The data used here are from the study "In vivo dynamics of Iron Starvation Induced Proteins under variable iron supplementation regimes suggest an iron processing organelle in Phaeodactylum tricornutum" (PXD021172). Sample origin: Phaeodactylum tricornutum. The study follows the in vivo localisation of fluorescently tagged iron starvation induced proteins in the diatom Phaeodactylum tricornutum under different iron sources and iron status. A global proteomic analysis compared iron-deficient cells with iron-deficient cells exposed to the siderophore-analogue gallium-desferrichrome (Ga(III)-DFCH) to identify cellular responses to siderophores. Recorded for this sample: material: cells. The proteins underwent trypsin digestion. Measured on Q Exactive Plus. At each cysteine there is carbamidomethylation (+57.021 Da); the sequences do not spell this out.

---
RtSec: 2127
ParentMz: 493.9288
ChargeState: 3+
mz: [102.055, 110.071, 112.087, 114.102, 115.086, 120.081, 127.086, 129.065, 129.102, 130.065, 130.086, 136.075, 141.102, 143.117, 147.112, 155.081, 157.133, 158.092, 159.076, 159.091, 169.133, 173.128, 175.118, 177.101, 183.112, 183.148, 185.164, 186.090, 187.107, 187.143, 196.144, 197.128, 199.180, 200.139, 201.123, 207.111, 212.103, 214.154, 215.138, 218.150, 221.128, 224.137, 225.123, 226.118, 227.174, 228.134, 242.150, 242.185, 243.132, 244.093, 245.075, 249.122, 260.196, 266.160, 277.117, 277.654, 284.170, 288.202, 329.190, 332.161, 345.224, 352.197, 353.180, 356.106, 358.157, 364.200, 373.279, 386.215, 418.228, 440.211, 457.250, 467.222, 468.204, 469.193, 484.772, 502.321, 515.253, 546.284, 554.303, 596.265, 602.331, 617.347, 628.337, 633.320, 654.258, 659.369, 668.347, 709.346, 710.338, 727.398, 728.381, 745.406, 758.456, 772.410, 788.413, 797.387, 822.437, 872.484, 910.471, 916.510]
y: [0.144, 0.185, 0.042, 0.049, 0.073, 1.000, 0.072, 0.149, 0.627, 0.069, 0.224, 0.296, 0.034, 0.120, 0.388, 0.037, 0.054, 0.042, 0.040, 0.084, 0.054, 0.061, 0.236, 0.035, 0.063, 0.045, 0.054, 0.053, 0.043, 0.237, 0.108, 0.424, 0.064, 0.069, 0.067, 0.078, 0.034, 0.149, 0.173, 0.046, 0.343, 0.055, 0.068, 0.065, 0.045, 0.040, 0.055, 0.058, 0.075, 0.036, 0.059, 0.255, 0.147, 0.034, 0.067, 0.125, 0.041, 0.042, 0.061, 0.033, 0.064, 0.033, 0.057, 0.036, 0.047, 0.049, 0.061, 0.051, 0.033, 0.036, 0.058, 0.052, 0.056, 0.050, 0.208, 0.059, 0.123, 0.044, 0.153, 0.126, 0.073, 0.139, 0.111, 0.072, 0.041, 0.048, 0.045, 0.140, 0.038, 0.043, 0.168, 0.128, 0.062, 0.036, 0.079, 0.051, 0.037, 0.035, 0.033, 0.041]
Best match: FESSLKELQEAAK, very strong, 99%
Formula: C65H106N16O23
Bond coverage: 8 of 12
Protein: inositol-3-phosphate synthase (PHATRDRAFT_45120, B7FWI9)
Neutral mass: 1478.765 Da
Residues the ladder does not order: F1-E2, S3-L5, E10-A11
Fragment assignments: [(147.112, "y1"), (218.150, "y2"), (418.228, "y4"), (546.284, "y5"), (659.369, "y6"), (788.413, "y7"), (916.510, "y8"), (602.331, "y11 2+"), (277.117, "b2"), (129.102, "y1-H2O"), (130.086, "y1-NH3"), (200.139, "y2-H2O"), (201.123, "y2-NH3"), (249.122, "a2"), (102.055, "immonium E"), (120.081, "immonium F")]